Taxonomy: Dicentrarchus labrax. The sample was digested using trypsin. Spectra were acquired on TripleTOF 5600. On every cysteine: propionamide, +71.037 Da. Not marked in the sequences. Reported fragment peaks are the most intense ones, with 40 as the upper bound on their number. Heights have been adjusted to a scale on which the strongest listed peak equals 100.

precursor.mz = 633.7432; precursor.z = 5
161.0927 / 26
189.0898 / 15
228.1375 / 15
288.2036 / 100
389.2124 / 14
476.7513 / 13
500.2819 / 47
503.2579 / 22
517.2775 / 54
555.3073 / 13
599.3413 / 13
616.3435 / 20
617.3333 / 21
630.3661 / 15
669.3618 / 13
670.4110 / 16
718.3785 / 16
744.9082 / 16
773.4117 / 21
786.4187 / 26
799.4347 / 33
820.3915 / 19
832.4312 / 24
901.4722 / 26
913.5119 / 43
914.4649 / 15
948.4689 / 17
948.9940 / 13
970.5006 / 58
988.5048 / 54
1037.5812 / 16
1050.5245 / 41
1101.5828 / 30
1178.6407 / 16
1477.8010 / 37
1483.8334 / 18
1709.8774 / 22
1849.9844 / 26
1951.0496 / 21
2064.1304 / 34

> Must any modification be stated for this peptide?
None to report.

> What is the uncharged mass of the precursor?
First m/z − 1.00728, then × 5: 3163.680 Da.

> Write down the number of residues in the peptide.
Length: 29 residues.

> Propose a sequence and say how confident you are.
STTLRVDQSILTGESVSVIKHNEAVPDLR, almost certain

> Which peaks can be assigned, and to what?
[(288.2036, "y2"), (970.5006, "b9-H2O"), (988.5048, "b9"), (500.2819, "y4"), (1050.5245, "y9"), (1477.8010, "y13"), (2064.1304, "y19"), (799.4347, "y7"), (1101.5828, "b10"), (901.4722, "b8"), (1849.9844, "y17"), (161.0927, "a2"), (832.4312, "b23^3+"), (773.4117, "b7"), (617.3333, "y17^3+"), (1951.0496, "y18"), (1178.6407, "y10"), (189.0898, "b2"), (555.3073, "y15^3+"), (599.3413, "y5")]

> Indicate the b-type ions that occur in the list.
b2, b7, b8, b9, b10 and b23.

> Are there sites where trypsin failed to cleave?
2 (after R5 and K20).